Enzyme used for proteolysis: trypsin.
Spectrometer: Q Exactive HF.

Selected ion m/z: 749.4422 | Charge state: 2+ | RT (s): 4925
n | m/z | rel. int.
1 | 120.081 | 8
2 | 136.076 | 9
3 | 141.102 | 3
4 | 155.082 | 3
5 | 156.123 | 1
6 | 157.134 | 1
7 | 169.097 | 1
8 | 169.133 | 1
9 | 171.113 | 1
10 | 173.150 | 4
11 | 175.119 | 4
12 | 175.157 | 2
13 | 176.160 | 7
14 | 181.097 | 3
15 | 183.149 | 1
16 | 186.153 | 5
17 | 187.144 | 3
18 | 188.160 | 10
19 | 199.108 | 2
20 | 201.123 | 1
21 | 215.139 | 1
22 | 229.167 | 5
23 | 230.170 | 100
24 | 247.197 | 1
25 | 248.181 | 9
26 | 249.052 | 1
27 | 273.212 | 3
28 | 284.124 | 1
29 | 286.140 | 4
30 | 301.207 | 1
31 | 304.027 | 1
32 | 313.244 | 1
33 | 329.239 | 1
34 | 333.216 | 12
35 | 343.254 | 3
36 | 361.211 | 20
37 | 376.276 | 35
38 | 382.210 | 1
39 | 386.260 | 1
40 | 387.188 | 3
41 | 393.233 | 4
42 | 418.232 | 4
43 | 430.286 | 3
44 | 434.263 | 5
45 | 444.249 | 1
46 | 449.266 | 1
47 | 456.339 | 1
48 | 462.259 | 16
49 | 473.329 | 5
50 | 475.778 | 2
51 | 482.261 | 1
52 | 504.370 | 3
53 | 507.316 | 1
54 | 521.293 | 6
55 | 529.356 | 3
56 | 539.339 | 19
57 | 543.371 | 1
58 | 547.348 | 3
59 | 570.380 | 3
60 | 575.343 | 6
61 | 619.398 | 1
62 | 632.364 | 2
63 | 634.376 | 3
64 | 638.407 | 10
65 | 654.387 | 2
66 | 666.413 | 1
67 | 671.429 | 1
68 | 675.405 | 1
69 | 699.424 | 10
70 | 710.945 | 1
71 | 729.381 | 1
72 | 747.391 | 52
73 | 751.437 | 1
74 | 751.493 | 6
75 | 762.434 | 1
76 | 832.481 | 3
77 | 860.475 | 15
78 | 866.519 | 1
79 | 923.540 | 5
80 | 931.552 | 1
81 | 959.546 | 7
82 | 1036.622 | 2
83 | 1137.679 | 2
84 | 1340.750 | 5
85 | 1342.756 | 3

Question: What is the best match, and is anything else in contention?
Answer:
1. (tmt)-MTLGDIVYK(tmt) [very strong]

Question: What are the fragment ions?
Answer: 376.276: y1, 539.339: y2, 638.407: y3, 751.493: y4, 866.519: y5, 923.540: y6, 1036.622: y7, 1137.679: y8, 361.211: b1, 462.259: b2, 575.343: b3, 632.364: b4, 747.391: b5, 860.475: b6, 959.546: b7, 444.249: b2-H2O, 729.381: b5-H2O, 333.216: a1, 434.263: a2, 547.348: a3, 832.481: a6, 931.552: a7, 171.113: int(LG), 187.144: int(TL-CO), 215.139: int(TL), 286.140: int(LGD), 387.188: int(TLGD), 136.076: Imm-Y, 230.170: intact tag